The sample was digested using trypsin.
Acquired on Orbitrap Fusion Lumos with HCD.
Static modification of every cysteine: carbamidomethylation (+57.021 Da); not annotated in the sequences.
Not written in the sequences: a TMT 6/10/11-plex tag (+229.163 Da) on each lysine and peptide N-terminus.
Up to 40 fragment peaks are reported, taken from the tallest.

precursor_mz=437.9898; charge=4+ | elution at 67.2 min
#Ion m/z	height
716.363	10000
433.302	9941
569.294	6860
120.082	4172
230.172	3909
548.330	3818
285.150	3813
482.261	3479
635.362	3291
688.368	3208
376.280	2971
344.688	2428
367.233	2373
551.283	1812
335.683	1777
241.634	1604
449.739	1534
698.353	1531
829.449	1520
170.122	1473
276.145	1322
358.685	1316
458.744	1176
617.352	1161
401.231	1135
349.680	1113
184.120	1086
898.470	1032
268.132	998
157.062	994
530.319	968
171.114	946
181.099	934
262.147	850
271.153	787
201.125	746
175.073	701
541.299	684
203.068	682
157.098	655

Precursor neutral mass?
1747.930 Da. Working: subtract the proton mass 1.00728 from the m/z, then multiply by 4.

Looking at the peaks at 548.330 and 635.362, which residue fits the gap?
Delta = 87.032; match: serine (S) (residue mass 87.032).

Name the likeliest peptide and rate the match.
HDSFISPTSDGK [near certain]

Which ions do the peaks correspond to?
[(120.08, "imm(F)"), (175.07, "int DS-CO"), (184.12, "b1^2"), (201.13, "int IS"), (203.07, "int DS"), (230.17, "cleaved tag"), (241.63, "b2^2"), (276.15, "b3-H2O^2"), (285.15, "b3^2"), (349.68, "b4-H2O^2"), (358.69, "b4^2"), (367.23, "b1"), (376.28, "y1"), (433.30, "y2"), (449.74, "b6-H2O^2"), (458.74, "b6^2"), (482.26, "b2"), (530.32, "y3-H2O"), (541.30, "a3"), (548.33, "y3"), (551.28, "b3-H2O"), (569.29, "b3"), (617.35, "y4-H2O"), (635.36, "y4"), (688.37, "a4"), (698.35, "b4-H2O"), (716.36, "b4"), (829.45, "b5"), (898.47, "b6-H2O")]

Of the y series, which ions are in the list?
y1, y2, y3 and y4.

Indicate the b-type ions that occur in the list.
b1, b2, b3, b4, b5 and b6.

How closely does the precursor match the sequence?
theoretical_mz=437.9859; error=+8.8 ppm.